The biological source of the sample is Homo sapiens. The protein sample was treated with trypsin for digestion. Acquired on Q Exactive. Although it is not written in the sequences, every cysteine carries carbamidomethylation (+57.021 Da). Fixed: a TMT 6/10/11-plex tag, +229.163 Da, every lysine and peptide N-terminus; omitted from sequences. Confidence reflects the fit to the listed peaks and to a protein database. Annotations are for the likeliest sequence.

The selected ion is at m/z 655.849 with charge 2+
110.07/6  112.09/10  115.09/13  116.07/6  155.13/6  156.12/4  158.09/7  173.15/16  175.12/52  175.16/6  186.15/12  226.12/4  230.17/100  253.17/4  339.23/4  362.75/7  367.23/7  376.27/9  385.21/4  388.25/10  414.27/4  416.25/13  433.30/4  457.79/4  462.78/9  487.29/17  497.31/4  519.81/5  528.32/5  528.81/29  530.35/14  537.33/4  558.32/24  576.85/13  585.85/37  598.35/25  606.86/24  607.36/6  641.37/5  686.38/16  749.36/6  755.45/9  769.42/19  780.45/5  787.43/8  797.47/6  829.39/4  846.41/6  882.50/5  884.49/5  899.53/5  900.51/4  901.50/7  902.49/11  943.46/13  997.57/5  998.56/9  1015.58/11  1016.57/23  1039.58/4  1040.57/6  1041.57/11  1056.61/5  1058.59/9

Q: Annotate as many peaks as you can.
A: {"y1 +R": 175.12, "b1 +W": 416.25, "b2 +A": 487.29, "b3 +A": 558.32, "b4 +Q": 686.38, "y1-NH3": 158.09, "y7-H3PO4": 797.47, "b5-H3PO4": 769.42, "b6-H3PO4": 882.50, "b7-H3PO4²⁺": 519.81, "a1": 388.25, "p-H3PO4²⁺": 606.86, "immonium R-NH3": 112.09, "whole tag": 230.17}

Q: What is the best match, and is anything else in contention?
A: WAAQT[+79.9663]IRR
Conf.: very strong, 99%

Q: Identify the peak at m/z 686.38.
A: The m/z 686.38 peak is b4, meaning the first 4 residues (WAAQ), charge 1+.

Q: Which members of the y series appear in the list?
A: y1.

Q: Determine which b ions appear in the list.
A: b1, b2, b3 and b4.

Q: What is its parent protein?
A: Unconventional myosin-Ic (MYO1C, O00159), residues 782 to 789.